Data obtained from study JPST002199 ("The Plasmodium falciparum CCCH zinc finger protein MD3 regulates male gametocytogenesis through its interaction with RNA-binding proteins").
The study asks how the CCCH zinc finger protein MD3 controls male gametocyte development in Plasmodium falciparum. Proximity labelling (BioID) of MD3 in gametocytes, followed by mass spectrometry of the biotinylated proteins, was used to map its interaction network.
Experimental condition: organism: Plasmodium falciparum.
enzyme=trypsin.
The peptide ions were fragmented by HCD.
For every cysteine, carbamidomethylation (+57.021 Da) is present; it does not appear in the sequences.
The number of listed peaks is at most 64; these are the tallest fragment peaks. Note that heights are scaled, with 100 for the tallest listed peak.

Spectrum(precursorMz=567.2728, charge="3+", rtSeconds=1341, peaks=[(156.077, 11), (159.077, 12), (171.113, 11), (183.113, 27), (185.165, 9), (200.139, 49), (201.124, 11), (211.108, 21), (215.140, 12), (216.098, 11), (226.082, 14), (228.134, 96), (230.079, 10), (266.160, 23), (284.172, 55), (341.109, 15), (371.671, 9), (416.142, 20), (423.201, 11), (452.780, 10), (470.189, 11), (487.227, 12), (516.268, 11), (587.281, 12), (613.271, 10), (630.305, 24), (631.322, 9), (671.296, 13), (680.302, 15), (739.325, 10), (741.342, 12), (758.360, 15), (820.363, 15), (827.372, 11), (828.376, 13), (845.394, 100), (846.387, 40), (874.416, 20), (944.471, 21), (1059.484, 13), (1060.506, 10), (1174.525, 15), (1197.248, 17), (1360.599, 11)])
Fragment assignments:
int(LG) 171.11
a2 200.14
b2-NH3 211.11
int(SQ) 216.10
b2 228.13
int(ND) 230.08
y2-H2O 266.16
y2 284.17
int(GEND) 416.14
y7++ 423.20
y4 516.27
y5-NH3 613.27
y5 630.31
y12-H2O++ 671.30
y12++ 680.30
b7-NH3 739.33
y6-NH3 741.34
y6 758.36
y7-H2O 827.37
y7-NH3 828.38
y7 845.39
y8 944.47
y9 1059.48
Proposed peptide: INLGENDVSQNTMHK (confidence 0.99)
Mods: none
Monoisotopic mass: 1698.7995 Da
Explained intensity: 66%
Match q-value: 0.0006
Precursor neutral mass: 1698.797 Da